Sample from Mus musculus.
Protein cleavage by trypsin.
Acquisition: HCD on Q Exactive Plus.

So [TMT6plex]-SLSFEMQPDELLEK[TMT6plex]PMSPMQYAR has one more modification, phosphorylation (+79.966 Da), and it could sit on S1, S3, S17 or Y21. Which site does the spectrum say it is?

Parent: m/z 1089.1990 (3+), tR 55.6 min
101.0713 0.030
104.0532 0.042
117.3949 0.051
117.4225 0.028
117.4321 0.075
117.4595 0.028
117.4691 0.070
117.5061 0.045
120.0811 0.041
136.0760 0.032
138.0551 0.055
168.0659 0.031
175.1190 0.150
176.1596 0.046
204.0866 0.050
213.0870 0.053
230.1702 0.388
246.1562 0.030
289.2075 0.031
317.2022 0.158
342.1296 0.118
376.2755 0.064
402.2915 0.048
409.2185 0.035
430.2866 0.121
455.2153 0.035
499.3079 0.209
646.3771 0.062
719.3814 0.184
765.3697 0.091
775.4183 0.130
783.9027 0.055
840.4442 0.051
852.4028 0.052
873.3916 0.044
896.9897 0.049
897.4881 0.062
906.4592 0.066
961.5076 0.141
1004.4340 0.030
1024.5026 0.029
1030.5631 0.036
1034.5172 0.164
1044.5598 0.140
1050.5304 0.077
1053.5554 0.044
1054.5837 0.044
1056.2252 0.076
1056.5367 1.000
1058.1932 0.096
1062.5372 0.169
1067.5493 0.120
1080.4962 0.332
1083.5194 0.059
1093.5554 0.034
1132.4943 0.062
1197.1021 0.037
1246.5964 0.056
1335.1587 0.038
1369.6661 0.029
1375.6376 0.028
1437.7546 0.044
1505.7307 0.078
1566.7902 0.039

b1 at 317.2022 and b2 at 430.2866: consistent with S3, not with S1. With the modification on S3 there is a fit to y10^2 at 719.3814, y14^2 at 961.5076 and y9 at 1080.4962; with it on S17 there is not. It is S3, and not Y21, that fits y10^2 at 719.3814, y14^2 at 961.5076 and y9 at 1080.4962. The modification is placed on S3, which gives [TMT6plex]-SLS[Phospho]FEMQPDELLEK[TMT6plex]PMSPMQYAR.

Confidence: 99%
Interpreted peaks: immonium Q = 101.0713, immonium M = 104.0532, immonium F = 120.0811, immonium Y = 136.0760, y1 = 175.1190, internal PD = 213.0870, tag ion = 230.1702, y2 = 246.1562, a1 = 289.2075, b1 = 317.2022, internal PDE = 342.1296, a2 = 402.2915, y3 = 409.2185, b2 = 430.2866, internal PDEL = 455.2153, b3-H3PO4 = 499.3079, b4-H3PO4 = 646.3771, y10^2 = 719.3814, y6 = 765.3697, b5-H3PO4 = 775.4183, y11^2 = 783.9027, y12^2 = 840.4442, y7 = 852.4028, b5 = 873.3916, y13^2 = 896.9897, y13^2 M+1 = 897.4881, b6-H3PO4 = 906.4592, y14^2 = 961.5076, b6 = 1004.4340, b7-H3PO4 = 1034.5172, b14-H3PO4^2 = 1044.5598, prec-H3PO4^3 = 1056.5367, y16^2 = 1067.5493, y9 = 1080.4962, prec-NH3^3 = 1083.5194, b14^2 = 1093.5554, b7 = 1132.4943, y18^2 = 1197.1021, b9-H3PO4 = 1246.5964, y20^2 = 1335.1587, y21-H3PO4^2 = 1369.6661, b10-H3PO4 = 1375.6376, y10 = 1437.7546, y11 = 1566.7902